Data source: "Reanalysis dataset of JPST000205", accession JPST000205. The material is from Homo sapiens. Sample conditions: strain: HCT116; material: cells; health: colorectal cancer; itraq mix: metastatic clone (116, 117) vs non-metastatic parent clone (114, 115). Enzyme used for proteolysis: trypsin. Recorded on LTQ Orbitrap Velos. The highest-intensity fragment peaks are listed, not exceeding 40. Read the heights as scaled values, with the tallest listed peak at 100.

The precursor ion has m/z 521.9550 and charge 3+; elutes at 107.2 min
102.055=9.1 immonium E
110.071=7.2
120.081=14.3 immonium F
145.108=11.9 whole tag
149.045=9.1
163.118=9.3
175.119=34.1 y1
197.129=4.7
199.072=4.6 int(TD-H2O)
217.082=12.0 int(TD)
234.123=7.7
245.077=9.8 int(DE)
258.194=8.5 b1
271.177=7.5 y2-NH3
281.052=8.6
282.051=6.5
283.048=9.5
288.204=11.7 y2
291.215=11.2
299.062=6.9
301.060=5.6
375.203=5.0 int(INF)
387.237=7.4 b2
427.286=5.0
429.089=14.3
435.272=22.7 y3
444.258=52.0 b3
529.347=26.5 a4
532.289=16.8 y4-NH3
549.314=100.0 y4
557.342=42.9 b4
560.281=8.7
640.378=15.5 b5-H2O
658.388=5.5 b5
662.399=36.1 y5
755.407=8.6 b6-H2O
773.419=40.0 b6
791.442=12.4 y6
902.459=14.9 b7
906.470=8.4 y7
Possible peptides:
1. [iTRAQ4plex]-LEGLTDEINFLR | near certain, 99%
Modified residues: an iTRAQ 4-plex tag on the N-terminus
Precursor error: +0.4 ppm
Matched intensity: 82%
Bonds covered: 11 of 11
Species: Homo sapiens